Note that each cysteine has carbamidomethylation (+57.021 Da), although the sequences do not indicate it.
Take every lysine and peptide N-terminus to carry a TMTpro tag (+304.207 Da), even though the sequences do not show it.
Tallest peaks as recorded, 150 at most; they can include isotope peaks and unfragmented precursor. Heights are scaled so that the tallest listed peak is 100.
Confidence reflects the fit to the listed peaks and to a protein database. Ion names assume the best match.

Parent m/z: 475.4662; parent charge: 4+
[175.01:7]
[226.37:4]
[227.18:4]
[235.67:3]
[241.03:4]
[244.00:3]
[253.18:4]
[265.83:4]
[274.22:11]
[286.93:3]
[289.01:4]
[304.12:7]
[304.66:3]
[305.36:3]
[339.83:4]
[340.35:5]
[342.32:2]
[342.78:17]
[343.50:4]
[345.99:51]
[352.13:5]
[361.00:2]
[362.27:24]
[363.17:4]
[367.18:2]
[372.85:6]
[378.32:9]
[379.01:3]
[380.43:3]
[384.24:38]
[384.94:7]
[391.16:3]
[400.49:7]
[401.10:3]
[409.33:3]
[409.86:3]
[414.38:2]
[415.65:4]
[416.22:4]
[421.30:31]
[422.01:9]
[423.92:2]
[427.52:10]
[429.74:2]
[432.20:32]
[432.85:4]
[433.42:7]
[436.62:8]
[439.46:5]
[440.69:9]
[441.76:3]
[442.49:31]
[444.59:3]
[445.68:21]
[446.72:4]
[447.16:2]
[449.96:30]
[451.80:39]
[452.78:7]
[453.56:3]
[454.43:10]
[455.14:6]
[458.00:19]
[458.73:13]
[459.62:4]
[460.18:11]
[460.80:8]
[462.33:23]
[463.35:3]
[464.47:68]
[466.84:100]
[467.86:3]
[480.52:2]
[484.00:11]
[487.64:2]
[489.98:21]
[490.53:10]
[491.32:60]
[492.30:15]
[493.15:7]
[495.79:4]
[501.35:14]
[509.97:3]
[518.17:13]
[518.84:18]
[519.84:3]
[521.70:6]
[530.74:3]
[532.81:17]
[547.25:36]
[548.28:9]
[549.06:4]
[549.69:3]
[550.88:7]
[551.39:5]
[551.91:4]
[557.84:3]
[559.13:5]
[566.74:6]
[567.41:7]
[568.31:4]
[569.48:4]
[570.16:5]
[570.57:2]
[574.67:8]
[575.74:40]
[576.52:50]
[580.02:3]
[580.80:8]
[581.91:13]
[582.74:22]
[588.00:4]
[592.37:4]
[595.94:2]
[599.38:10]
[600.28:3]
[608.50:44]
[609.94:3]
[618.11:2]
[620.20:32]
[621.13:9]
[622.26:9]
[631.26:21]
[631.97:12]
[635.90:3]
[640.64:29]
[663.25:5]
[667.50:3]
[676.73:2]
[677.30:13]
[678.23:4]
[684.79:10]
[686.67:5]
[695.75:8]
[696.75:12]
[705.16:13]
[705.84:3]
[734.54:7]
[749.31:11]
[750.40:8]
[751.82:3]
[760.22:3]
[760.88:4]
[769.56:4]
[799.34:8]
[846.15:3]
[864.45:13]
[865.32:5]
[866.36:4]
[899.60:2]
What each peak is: [(304.12, "y2 +ER"), (432.20, "y3 +Q"), (547.25, "y4 +D"), (274.22, "y4++"), (342.78, "y5++ +H"), (799.34, "y6 +D"), (449.96, "y7++ +V"), (518.17, "y8++ +H"), (345.99, "y8+++"), (575.74, "y9++ +D"), (384.24, "y9+++"), (427.52, "y10+++ +E"), (362.27, "b1 +G"), (491.32, "b2 +E"), (620.20, "b3 +E"), (749.31, "b4 +E"), (864.45, "b5 +D"), (501.35, "b6++ +H"), (608.50, "b8++ +VD"), (677.30, "b9++ +H"), (451.80, "b9+++"), (599.38, "b8-H2O++"), (592.37, "a3"), (363.17, "b1 M+1"), (492.30, "b2 M+1"), (548.28, "y4 M+1"), (621.13, "b3 M+1"), (865.32, "b5 M+1")]
Matches:
1. GEEEDHVDHDQER (prob. 0.99)
Molecular formula: C70[13C]7H116N22[15N]2O32
Precursor mass error: -0.3 ppm
Intensity explained: 37%
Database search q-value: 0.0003
Protein match: AP-3 complex subunit delta-1 (Ap3d1, O54774)
Species: Mus musculus
Measured neutral mass: 1897.836 Da
Residues whose order the peaks leave open: E12-R13

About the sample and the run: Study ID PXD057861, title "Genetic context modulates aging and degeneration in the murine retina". Biological source: Mus musculus. The proteins had been digested by trypsin. MS2 spectra: CID, acquired on Orbitrap Eclipse. Fragment masses are of low resolution, good to about 0.5 m/z.